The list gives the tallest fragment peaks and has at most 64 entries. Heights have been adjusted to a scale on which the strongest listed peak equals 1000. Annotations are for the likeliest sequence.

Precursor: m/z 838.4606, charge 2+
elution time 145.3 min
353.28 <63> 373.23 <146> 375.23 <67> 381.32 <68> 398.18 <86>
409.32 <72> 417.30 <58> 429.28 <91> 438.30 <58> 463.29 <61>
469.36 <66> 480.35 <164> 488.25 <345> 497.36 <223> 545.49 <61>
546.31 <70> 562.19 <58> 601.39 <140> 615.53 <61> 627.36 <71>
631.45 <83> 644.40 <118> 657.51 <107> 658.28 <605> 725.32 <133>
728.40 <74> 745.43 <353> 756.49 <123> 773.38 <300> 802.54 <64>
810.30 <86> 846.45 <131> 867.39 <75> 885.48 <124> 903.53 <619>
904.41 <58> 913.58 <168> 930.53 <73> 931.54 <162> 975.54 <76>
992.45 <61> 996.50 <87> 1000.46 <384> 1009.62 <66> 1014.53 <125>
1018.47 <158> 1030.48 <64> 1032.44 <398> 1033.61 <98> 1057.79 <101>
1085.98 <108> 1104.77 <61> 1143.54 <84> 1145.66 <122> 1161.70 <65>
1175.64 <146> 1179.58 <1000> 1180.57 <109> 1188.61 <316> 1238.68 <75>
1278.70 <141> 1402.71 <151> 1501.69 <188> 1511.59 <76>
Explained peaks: 373.23 = y3 | 381.32 = b4-NH3 | 398.18 = b4 | 469.36 = a5 | 480.35 = b5-NH3 | 488.25 = y4 | 497.36 = b5 | 601.39 = y5 | 627.36 = b6-NH3 | 644.40 = b6 | 658.28 = y6 | 728.40 = y7-NH3 | 745.43 = y7 | 756.49 = b7-NH3 | 773.38 = b7 | 846.45 = y8 | 885.48 = y9-H2O | 903.53 = y9 | 904.41 = y9 iso1 | 931.54 = b9 | 1000.46 = b10-H2O | 1014.53 = y10-H2O | 1018.47 = b10 | 1032.44 = y10 | 1033.61 = y10 iso1 | 1161.70 = y11-H2O | 1179.58 = y11 | 1180.57 = y11 iso1 | 1188.61 = b12 | 1278.70 = y12 | 1402.71 = b14 | 1501.69 = b15
Proposed peptide: AVVQVFEGTSGIDVVR
Reliability: very strong
Chemical formula: C74H122N20O24
Calculated mass: 1674.8941 Da
Explained intensity: 73%
Source protein: Vacuolar proton pump subunit B (CGC20_12865, A0A3Q8IE37)
Neutral mass: 1674.907 Da
Stretches of unproven order: A1-Q4

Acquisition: Organism(s): Leishmania donovani. Deep proteome profiling of Leishmania donovani HU3 promastigotes used for proteogenomic re-annotation of the genome, including new protein-coding genes, N-terminal extensions and post-translational modifications. A single cultured sample was digested by different procedures (S-Trap or in-gel, trypsin or chymotrypsin) and analysed by LC-MS/MS; there are no experimental groups. Recorded for this sample: strain: HU3; material: promastigote cells; time: mid-logarithmic growth phase; medium: RPMI with 10% fetal bovine serum and hemin. Enzyme: trypsin. Spectrometer: LTQ Orbitrap Velos. Fragment m/z values are accurate only to about 0.5.